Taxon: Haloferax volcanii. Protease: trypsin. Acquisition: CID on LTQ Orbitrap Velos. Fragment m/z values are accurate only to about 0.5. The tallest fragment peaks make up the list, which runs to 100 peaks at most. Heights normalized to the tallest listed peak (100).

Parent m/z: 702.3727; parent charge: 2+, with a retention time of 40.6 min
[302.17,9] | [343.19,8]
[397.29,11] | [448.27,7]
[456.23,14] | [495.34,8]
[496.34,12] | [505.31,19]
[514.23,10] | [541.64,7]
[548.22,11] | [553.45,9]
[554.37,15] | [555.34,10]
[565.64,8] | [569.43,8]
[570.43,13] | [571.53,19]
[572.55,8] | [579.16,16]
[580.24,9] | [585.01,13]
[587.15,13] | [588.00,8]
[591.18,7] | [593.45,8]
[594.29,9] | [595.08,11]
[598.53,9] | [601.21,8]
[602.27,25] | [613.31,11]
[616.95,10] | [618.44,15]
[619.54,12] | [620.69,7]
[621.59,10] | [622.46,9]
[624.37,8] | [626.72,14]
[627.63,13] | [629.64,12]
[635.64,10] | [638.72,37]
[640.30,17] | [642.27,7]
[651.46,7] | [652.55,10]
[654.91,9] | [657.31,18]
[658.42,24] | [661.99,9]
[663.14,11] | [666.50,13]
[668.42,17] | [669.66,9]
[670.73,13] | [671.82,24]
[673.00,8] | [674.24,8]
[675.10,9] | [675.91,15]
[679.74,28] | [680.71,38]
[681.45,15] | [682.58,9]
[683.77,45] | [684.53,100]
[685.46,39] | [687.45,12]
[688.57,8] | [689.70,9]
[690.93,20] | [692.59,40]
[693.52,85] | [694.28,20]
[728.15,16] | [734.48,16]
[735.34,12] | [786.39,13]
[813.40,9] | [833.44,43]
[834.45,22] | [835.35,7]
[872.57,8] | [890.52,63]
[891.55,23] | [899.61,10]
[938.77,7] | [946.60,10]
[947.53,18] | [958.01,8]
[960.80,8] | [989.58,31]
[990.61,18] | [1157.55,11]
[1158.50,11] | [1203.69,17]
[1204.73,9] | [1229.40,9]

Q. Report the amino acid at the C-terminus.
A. K = lysine.

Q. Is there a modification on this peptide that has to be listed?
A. No, there is none to report.

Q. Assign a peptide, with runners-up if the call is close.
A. TVTIVGSQLGDEGK
Posterior probability: 0.99

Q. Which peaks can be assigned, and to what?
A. y4 at 448.27, y5 +G at 505.31, y6 +L at 618.44, y8 +SQ at 833.44, y9 +G at 890.52, y10 +V at 989.58, y10²⁺ at 495.34, y12 +TI at 1203.69, b3 +TVT at 302.17, b6 +IVG at 571.53, b7 +S at 658.42, b9 +QL at 899.61, y9-H2O at 872.57, y12-H2O²⁺ at 593.45, b4-H2O at 397.29, b5-H2O at 496.34, b6-H2O at 553.45, p-H2O²⁺ at 693.52, b6 13C at 572.55, y8 13C at 834.45, y9 13C at 891.55, y10 13C at 990.61, y12 13C at 1204.73